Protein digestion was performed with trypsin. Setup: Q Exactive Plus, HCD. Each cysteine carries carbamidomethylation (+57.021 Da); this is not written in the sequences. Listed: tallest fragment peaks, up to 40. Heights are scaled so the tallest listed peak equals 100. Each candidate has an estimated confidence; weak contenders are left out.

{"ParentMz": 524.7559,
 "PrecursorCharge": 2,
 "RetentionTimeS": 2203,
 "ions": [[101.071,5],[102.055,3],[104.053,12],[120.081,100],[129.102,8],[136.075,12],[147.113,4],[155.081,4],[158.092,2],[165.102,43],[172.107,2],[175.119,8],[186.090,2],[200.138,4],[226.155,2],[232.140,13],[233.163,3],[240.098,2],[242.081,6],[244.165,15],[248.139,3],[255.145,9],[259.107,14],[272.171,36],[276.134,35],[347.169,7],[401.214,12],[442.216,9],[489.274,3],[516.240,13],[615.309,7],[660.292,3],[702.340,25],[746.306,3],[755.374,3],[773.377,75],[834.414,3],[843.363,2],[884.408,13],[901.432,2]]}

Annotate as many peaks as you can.
175.119 is y1; 272.171 is y2; 401.214 is y3; 516.240 is y4; 615.309 is y5; 702.340 is y6; 773.377 is y7; 901.432 is y8; 276.134 is b2; 347.169 is b3; 158.092 is y1-NH3; 255.145 is y2-NH3; 755.374 is y7-H2O; 884.408 is y8-NH3; 442.216 is y8-H2O++; 259.107 is b2-NH3; 248.139 is a2; 101.071 is imm Q; 102.055 is imm E; 120.081 is imm F

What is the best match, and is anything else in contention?
FQASVDEPR [99%]

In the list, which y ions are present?
y1, y2, y3, y4, y5, y6, y7 and y8.